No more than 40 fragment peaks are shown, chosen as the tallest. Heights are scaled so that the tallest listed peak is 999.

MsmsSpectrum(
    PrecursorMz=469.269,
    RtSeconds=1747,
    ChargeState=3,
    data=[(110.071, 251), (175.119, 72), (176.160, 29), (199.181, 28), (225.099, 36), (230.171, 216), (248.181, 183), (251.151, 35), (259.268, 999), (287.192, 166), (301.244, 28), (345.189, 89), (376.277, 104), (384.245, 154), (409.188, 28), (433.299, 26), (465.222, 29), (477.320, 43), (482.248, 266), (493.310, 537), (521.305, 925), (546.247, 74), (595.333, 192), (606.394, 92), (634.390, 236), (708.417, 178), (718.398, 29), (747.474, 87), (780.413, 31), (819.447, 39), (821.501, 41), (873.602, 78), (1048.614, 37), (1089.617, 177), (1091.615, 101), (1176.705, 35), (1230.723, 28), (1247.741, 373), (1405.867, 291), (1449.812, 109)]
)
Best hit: [TMT6plex]-GPHLLIHSM[Oxidation]R (very high)
Modified residues: a TMT 6/10/11-plex tag on the N-terminus and oxidation on M9 | Explained intensity: 56% | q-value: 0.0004 | Protein: Putative glycosyltransferase YtcC (ytcC, O34413) | Location: 205-214
Fragment matches: 110.071 immonium H; 175.119 y(1); 230.171 cleaved tag; 287.192 b(1); 345.189 y(3)-64; 384.245 b(2); 409.188 y(3); 477.320 internal HLLI; 482.248 y(4)-64; 493.310 a(3); 521.305 b(3); 546.247 y(4); 595.333 y(5)-64; 606.394 a(4); 634.390 b(4); 708.417 y(6)-64; 747.474 b(5); 821.501 y(7)-64

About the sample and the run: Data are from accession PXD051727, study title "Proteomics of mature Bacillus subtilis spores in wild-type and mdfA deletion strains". Organism: Bacillus subtilis PY79. The sample: strain: PY79; material: mature spores; extract: high pH reversed-phase peptide fraction; fraction: 7. Digested with trypsin. MS used: Orbitrap Fusion.